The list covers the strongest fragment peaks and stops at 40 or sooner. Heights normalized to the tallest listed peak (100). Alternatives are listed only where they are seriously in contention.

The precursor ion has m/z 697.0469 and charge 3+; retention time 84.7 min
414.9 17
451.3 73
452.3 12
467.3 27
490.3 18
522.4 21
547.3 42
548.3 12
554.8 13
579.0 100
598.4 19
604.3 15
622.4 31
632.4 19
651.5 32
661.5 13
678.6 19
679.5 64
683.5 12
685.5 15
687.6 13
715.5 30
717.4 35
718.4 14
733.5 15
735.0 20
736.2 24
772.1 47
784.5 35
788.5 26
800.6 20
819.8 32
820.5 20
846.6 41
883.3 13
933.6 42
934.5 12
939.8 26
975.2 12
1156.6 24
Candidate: [TMTpro]-LDVTLSPGDVAGIGWER
Conf.: secure, 99%
Molecular formula: C87[13C]7H150N22[15N]2O29
Precursor error: +0.6 ppm
Cleavages seen: 8 of 16
Protein: Probable E3 ubiquitin-protein ligase HECTD4 (HECTD4, Q9Y4D8)
Residues: 2060-2076
Taxon: Homo sapiens
Measured neutral mass: 2088.119 Da
Order not shown by the fragments: L1-V3, P7-V10, G12-I13, W15-R17
What each peak is: 490.3 -> y3, 547.3 -> y4, 717.4 -> y6, 788.5 -> y7, 1156.6 -> y11, 579.0 -> y11^2, 622.4 -> y12^2, 632.4 -> b3, 733.5 -> b4, 846.6 -> b5, 933.6 -> b6, 651.5 -> b10^2, 772.1 -> b13^2, 800.6 -> b14^2, 604.3 -> a3, 715.5 -> b4-H2O or b12^2, 548.3 -> y4 M+1, 718.4 -> y6 M+1, 934.5 -> b6 M+1

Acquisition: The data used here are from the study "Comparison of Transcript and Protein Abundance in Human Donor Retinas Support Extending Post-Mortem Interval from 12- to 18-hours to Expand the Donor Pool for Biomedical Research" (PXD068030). This one is from Homo sapiens. Sample details: material: retina (macular punch inferior to fovea); mixed in multiplex: post-mortem interval 12 h and 18 h, 7 donors; fraction: high pH fraction 27% acetonitrile. Digestion of the proteins employed trypsin. Acquired on Orbitrap Eclipse with CID. Fragment tolerance: 0.5 m/z.